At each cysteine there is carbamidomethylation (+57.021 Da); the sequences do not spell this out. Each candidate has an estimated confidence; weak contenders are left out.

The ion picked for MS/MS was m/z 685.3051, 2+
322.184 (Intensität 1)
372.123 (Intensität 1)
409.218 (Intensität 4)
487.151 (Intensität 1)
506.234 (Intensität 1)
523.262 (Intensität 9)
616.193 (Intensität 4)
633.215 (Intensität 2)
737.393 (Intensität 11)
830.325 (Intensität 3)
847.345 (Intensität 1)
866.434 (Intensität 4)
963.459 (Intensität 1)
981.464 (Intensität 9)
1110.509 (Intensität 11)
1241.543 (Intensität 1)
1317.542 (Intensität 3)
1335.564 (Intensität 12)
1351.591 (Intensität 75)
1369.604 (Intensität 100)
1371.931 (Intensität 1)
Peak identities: 322.18 y2 +FR | 409.22 y3 +S | 523.26 y4 +N | 737.39 y5 +K(+86.04) | 866.43 y6 +E | 981.46 y7 +D | 1110.51 y8 +E | 1241.54 y9 +M | 633.22 b5 | 847.35 b6 +K(+86.04) | 506.23 y4-NH3 | 963.46 y7-H2O | 372.12 b3-NH3 | 487.15 b4-NH3 | 616.19 b5-NH3 | 830.33 b6-NH3 | 1369.60 precursor
Plausible peptides:
1) QMEDEK(+86.04)NSFR	good
Modifications: hydroxyisobutyrylation on K6
Elemental formula: C56H88N16O22S
Calculated monoisotopic mass: 1368.5980 Da
Share of listed intensity explained: 64%
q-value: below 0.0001
Organism: Mus musculus
Neutral mass: 1368.596 Da
Stretches of unproven order: F9-R10

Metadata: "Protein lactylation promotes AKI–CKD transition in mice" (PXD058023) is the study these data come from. The sample was prepared from Mus musculus. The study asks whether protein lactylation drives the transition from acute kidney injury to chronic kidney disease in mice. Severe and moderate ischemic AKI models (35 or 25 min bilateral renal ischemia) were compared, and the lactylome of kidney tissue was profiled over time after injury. Recorded for this sample: material: kidney. Digestion protease: trypsin. Spectra from timsTOF Pro. Multiply charged fragments may be listed at their singly charged m/z, since the data were charge-deconvoluted.